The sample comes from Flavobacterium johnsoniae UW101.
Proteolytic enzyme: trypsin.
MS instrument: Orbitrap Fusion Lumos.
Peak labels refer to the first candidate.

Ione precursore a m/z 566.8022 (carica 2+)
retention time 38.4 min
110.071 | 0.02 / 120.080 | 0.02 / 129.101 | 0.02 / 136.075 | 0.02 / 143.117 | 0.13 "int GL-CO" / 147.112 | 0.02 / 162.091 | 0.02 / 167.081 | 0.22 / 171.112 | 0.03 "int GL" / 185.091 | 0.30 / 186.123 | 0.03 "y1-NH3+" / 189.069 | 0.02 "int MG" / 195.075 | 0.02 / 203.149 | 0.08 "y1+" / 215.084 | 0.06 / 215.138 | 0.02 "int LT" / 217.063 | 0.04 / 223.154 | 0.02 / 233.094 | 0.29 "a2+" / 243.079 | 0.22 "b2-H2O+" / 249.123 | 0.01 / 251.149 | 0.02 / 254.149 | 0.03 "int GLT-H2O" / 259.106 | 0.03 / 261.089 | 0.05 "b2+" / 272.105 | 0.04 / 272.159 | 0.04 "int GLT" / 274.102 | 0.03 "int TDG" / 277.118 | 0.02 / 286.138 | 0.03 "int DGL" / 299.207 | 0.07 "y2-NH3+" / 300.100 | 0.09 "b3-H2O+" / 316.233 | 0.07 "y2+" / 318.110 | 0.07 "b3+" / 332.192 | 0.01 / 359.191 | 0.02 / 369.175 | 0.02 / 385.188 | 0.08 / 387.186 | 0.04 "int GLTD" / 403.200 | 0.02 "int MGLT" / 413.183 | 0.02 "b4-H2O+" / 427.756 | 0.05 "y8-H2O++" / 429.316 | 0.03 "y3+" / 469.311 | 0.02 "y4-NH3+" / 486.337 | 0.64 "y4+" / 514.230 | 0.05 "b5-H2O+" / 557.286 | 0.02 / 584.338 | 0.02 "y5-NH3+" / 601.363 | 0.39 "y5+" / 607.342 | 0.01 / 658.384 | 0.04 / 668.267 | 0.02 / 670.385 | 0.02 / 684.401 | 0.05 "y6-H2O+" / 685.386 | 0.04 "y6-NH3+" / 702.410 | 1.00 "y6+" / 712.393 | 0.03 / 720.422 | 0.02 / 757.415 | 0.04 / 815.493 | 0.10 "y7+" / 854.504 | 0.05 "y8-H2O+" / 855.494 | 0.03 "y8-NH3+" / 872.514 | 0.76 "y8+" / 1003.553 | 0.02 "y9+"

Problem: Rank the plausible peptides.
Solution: EMGLTDGLIR[Dimethyl] (probable)

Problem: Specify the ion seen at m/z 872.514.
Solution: m/z 872.514 is identified as y8+, representing the last 8 residues (GLTDGLIR), charge 1+.

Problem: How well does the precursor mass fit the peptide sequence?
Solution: Referenced to the computed m/z of 566.8052, the error is -5.2 ppm.

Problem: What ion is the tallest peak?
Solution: The ion y6+ gives the peak at m/z 702.410; it corresponds to the last 6 residues (TDGLIR), charge 1+.

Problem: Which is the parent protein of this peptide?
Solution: Cystathionine gamma-synthase (Fjoh_2131, A5FI08), residues 365 to 374.